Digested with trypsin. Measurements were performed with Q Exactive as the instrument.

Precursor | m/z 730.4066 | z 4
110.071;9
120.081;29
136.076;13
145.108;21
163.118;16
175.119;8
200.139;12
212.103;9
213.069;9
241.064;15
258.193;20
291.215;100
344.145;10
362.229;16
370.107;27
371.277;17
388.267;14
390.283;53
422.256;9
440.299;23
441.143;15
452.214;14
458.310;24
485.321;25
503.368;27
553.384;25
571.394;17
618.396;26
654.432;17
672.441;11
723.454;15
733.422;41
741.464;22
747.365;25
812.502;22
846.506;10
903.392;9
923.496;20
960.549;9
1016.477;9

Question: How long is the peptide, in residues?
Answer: Peptide length = 23 residues.

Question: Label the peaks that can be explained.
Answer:
291.22,y_1
390.28,y_2
503.37,y_3
618.40,y_4
733.42,y_5
846.51,y_6
960.55,y_7
258.19,b_1
371.28,b_2
458.31,b_3
571.39,b_4
672.44,b_5
923.50,b_15(2+)
440.30,b_3-H2O
553.38,b_4-H2O
654.43,b_5-H2O
741.46,b_6-H2O
812.50,b_7-H2O
344.15,LDD internal
145.11,intact tag

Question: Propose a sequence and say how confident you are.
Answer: {"[iTRAQ4plex]-LISLTSALDDNK[iTRAQ4plex]DGNINIDDLVK[iTRAQ4plex]": "secure, 99%"}

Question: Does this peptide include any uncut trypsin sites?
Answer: 1, C-terminal to K12.

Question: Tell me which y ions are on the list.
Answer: y1, y2, y3, y4, y5, y6 and y7.

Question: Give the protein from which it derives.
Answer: Mitochondrial proton/calcium exchanger protein (Letm1, Q9Z2I0), residues 667 to 689.

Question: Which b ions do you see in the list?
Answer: b1, b2, b3, b4, b5 and b15.